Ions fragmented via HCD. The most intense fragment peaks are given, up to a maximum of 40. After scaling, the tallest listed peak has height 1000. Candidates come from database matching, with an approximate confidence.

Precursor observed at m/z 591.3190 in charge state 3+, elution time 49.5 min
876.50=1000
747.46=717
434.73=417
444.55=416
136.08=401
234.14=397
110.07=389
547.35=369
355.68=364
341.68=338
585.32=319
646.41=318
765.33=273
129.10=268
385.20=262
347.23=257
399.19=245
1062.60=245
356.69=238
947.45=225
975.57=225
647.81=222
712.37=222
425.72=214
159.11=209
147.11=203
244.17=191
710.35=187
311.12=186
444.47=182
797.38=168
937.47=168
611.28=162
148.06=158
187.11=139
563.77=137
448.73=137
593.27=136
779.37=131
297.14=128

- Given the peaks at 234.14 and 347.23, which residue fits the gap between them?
  A difference of 113.09 is observed; it matches leucine or isoleucine (L/I), residue mass 113.08.

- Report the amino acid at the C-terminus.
  Lysine (K)

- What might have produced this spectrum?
  #1 HTDKEVSVETVSILSK (prob. 99%)

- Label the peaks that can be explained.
  110.07: H immonium; 129.10: y1-H2O; 147.11: y1; 159.11: int(VS-CO); 187.11: int(VS); 234.14: y2; 297.14: b5-H2O 2+; 347.23: y3; 355.68: b6 2+; 399.19: b7 2+; 448.73: b8 2+; 547.35: y5; 563.77: b10 2+; 585.32: precursor-H2O 3+; 593.27: b5-H2O; 611.28: b5; 646.41: y6; 647.81: b12-H2O 2+; 710.35: b6; 747.46: y7; 779.37: b7-H2O; 797.38: b7; 876.50: y8; 975.57: y9; 1062.60: y10

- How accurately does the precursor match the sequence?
  Referenced to the computed m/z of 591.3194, the error is -0.7 ppm.

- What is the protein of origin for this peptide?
  A-kinase anchor protein 12 (AKAP12, Q02952), residues 1245 to 1260.

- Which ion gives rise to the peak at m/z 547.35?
  The m/z 547.35 peak is y5, meaning the last 5 residues (SILSK), charge 1+.

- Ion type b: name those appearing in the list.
  b5, b6, b7, b8 and b10.